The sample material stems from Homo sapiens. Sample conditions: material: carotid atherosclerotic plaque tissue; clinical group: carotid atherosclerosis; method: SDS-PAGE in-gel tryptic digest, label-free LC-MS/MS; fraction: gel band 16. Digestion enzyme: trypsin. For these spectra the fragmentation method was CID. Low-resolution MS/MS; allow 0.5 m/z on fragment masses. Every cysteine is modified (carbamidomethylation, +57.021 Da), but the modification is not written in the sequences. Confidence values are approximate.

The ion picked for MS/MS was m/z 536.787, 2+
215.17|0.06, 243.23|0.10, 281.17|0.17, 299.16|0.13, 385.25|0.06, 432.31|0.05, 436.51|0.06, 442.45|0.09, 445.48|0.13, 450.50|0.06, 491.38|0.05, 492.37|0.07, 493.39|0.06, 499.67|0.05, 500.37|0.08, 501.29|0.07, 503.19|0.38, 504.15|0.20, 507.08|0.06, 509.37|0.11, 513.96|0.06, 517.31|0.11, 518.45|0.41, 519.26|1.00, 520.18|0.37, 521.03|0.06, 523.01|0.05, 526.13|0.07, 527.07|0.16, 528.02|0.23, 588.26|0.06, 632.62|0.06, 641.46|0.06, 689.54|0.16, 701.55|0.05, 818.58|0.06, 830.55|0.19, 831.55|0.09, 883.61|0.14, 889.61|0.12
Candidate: IEEIRLEGN
Confidence: moderate
Observed mass: 1071.559 Da
Matched peaks: 215.17 a2 | 243.23 b2 | 432.31 y4 | 442.45 b7^2+ | 528.02 prec-18^2+ | 588.26 y5 | 641.46 b5 | 701.55 y6 | 830.55 y7 | 831.55 y7 iso1 | 883.61 b7